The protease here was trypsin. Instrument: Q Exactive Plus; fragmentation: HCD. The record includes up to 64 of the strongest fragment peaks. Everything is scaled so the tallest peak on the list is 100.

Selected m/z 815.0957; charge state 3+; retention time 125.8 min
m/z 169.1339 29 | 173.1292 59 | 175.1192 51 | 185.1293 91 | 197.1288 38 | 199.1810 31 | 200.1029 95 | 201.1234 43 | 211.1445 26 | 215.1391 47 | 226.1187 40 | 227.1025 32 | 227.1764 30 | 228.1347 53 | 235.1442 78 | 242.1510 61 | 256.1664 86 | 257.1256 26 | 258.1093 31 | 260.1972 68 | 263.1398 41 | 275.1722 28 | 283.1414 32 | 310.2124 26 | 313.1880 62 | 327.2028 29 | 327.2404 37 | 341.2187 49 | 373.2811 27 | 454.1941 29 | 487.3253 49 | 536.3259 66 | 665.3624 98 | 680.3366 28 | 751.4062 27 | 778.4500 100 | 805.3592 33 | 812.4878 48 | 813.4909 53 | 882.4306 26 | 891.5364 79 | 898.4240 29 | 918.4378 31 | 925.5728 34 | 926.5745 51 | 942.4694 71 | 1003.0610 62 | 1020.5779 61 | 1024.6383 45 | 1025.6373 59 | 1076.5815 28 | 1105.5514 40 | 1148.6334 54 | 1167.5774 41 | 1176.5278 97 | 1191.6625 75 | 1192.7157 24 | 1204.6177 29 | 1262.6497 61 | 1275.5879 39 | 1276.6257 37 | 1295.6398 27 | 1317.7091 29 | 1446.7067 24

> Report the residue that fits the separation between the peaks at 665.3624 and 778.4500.
The residue matching the gap of 113.0876 is leucine or isoleucine (L/I), residue mass 113.0841.

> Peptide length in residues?
21 residues.

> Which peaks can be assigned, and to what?
m/z 175.1192: y_1
m/z 536.3259: y_4
m/z 665.3624: y_5
m/z 778.4500: y_6
m/z 891.5364: y_7
m/z 1020.5779: y_8
m/z 1148.6334: y_9
m/z 751.4062: y_13^2
m/z 263.1398: b_2
m/z 942.4694: b_8
m/z 1167.5774: b_10
m/z 1295.6398: b_12
m/z 235.1442: a_2
m/z 257.1256: int. QGA
m/z 283.1414: int. PQG

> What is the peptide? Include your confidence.
VYSVQHLDPQGAQELLEFTIR (firm)

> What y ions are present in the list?
y1, y4, y5, y6, y7, y8, y9 and y13.

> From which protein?
Integrator complex subunit 4 (Ints4, Q8CIM8), residues 622 to 642.